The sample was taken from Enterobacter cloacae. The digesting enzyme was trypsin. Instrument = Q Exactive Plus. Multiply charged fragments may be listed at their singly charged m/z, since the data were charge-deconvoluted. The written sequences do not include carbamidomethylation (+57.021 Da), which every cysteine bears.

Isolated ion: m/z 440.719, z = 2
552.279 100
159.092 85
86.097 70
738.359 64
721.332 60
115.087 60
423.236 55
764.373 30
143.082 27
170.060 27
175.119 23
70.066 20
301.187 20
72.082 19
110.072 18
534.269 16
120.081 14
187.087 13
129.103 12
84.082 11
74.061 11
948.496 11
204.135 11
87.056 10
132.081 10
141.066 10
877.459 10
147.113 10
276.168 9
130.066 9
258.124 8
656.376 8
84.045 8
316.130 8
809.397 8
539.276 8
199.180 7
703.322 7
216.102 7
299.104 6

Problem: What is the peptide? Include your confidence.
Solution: {"AAWEFTR": "near certain"}

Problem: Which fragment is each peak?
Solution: 175.119 is y1+, 276.168 is y2+, 423.236 is y3+, 552.279 is y4+, 738.359 is y5+, 809.397 is y6+, 143.082 is b2+, 534.269 is y4-H2O+, 721.332 is y5-NH3+, 115.087 is a2+, 258.124 is internal AW, 316.130 is internal WE, 74.061 is Imm-T, 84.045 is Imm-E-H2O, 120.081 is Imm-F, 159.092 is Imm-W

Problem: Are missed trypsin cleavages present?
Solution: Zero.